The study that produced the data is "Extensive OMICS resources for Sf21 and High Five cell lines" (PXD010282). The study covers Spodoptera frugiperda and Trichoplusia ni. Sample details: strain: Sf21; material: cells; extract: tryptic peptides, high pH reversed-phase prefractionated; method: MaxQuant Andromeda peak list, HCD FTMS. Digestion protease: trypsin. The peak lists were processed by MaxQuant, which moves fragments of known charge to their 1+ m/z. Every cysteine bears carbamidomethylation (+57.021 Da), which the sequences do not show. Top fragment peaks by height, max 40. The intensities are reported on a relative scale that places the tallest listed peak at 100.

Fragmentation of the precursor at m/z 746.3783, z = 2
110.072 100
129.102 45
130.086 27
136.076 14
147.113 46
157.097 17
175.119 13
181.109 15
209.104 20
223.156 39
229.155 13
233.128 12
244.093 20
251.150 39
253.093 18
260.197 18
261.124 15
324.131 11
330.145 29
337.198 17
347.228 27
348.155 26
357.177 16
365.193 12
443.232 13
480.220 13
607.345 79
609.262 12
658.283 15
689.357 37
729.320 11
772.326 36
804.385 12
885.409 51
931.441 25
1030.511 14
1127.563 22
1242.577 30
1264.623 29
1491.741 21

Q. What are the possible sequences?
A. GVAHDEYIPYSIK
Reliability: confident

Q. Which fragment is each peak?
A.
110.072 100 H immonium
129.102 45 a2
130.086 27 y1-NH3
136.076 14 Y immonium
147.113 46 y1
157.097 17 b2
175.119 13 unknown
181.109 15 internal AH-CO
209.104 20 internal AH
223.156 39 unknown
229.155 13 unknown
233.128 12 internal PY-CO
244.093 20 unknown
251.150 39 unknown
253.093 18 internal HD
260.197 18 y2
261.124 15 internal PY
324.131 11 internal AHD
330.145 29 internal PYS-H2O
337.198 17 a4
347.228 27 y3
348.155 26 internal PYS
357.177 16 unknown
365.193 12 b4
443.232 13 unknown
480.220 13 b5
607.345 79 y5
609.262 12 b6
658.283 15 unknown
689.357 37 unknown
729.320 11 unknown
772.326 36 b7
804.385 12 unknown
885.409 51 b8
931.441 25 unknown
1030.511 14 unknown
1127.563 22 y9
1242.577 30 unknown
1264.623 29 y10
1491.741 21 parent

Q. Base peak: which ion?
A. The ion observed at m/z 110.072 is H immonium. It represents the immonium ion of histidine.

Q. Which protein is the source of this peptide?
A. Malectin-B (LOC118266598, A0A2H1X361, Spodoptera frugiperda), residues 141 to 153.